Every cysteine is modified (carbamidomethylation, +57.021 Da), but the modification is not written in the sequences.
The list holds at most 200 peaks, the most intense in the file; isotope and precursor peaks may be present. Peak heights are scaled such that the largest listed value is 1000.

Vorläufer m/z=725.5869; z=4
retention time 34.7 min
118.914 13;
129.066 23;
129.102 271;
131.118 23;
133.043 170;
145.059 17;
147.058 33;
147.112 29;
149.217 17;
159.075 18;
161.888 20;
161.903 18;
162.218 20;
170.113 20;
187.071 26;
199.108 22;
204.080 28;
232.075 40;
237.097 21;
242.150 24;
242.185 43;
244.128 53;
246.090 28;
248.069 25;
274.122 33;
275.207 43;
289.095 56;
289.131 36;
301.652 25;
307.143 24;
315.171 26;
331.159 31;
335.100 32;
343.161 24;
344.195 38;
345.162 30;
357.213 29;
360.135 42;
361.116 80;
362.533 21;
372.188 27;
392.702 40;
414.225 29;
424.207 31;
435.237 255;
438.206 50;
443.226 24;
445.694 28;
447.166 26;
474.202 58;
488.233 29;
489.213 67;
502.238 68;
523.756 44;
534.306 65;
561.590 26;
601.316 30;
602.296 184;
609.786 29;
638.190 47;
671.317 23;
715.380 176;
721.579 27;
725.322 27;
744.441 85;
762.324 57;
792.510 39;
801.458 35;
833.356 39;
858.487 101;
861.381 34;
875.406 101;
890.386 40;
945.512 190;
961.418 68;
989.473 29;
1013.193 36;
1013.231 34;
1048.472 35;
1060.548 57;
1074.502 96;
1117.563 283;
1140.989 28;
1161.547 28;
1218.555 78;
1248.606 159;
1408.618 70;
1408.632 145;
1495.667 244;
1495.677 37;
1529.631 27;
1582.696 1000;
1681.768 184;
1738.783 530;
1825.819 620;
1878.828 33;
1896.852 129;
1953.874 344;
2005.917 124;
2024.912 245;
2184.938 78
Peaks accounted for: no assignments
Peptide call: unknown
Measured neutral mass: 2898.318 Da

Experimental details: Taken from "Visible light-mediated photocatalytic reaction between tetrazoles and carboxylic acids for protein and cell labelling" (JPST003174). Protein cleavage by trypsin. Fragmentation mode: HCD.